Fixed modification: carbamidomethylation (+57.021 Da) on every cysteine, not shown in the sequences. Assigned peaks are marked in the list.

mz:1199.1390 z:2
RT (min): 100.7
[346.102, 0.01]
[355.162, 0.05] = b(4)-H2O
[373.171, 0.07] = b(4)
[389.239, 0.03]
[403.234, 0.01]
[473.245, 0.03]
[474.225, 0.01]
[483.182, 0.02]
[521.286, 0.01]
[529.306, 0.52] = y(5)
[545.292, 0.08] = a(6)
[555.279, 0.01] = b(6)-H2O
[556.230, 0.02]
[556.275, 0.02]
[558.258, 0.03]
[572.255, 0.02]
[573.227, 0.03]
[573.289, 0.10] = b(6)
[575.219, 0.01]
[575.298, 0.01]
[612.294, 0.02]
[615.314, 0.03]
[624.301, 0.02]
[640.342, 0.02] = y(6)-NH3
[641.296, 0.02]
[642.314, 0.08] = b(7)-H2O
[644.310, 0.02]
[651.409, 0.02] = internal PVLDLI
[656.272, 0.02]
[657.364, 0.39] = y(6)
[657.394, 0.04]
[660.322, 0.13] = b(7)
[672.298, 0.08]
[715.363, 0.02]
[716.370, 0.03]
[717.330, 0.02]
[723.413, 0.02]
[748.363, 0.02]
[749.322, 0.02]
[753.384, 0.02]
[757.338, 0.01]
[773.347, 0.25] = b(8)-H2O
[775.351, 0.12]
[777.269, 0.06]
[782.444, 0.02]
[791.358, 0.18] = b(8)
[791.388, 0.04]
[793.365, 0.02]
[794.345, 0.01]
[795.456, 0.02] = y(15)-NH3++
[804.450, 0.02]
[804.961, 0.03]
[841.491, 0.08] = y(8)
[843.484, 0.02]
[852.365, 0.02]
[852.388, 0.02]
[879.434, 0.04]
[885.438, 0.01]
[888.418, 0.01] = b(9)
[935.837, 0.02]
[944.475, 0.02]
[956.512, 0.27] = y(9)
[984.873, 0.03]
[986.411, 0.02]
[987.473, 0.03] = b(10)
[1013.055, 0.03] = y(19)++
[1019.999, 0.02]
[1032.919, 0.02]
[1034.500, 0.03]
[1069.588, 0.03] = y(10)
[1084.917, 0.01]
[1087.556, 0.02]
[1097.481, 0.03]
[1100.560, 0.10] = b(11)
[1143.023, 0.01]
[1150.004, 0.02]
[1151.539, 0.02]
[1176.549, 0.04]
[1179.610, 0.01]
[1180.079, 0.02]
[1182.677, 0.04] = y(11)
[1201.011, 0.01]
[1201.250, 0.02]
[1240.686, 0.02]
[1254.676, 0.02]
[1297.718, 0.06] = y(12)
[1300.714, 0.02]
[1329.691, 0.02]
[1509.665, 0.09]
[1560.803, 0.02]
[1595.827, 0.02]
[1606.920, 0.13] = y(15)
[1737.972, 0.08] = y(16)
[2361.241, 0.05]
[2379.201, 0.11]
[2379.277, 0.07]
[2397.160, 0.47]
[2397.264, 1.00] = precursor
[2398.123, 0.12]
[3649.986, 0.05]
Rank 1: DGSIVTSMPVLDLIDAIQPGSIR - 0.99
PTMs: none
Formula: C104H177N27O35S
Cleavages seen: 13 of 22
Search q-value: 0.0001
Stretches of unproven order: D1-I4, V5-T6, A16-I17, P19-R23

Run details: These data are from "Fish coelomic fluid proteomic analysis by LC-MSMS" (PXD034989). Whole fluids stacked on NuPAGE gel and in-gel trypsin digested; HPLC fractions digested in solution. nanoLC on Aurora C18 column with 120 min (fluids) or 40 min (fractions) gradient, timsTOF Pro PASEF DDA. Proteins were cut into peptides with trypsin. Data acquired on timsTOF Pro.